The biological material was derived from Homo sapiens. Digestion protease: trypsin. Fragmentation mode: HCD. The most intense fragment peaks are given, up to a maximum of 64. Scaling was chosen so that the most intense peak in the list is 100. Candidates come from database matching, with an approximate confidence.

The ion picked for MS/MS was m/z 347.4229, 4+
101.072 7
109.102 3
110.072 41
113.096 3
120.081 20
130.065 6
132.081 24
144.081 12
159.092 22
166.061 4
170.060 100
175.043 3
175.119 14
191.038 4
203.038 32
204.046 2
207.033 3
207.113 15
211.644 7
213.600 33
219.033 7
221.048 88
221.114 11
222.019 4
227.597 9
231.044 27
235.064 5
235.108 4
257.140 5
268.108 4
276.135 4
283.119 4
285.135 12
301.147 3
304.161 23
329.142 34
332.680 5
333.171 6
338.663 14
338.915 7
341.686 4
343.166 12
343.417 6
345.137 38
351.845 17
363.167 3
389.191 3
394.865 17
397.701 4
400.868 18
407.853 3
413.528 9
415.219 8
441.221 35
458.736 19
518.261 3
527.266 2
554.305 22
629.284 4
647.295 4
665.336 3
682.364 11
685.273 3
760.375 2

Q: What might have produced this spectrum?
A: WFHSFQIHER
Chance of being right: 99%

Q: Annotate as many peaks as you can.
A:
  175.12 y1+
  304.16 y2+
  441.22 y3+
  221.11 y3++
  554.31 y4+
  682.36 y5+
  341.69 y5++
  415.22 y6++
  458.74 y7++
  527.27 y8++
  351.85 y8+++
  400.87 y9+++
  665.34 y5-NH3+
  332.68 y5-H2O++
  333.17 y5-NH3++
  518.26 y8-H2O++
  343.17 p-NH3++++
  363.17 internal SFQ
  101.07 imm(Q)
  110.07 imm(H)
  120.08 imm(F)
  159.09 imm(W)
  343.42 p-NH3++++ iso1

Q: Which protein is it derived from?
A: Zinc finger protein 844 (ZNF844, Q08AG5), residues 292 to 301.

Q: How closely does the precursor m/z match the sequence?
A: Against the calculated m/z of 347.4230, the error is -0.3 ppm.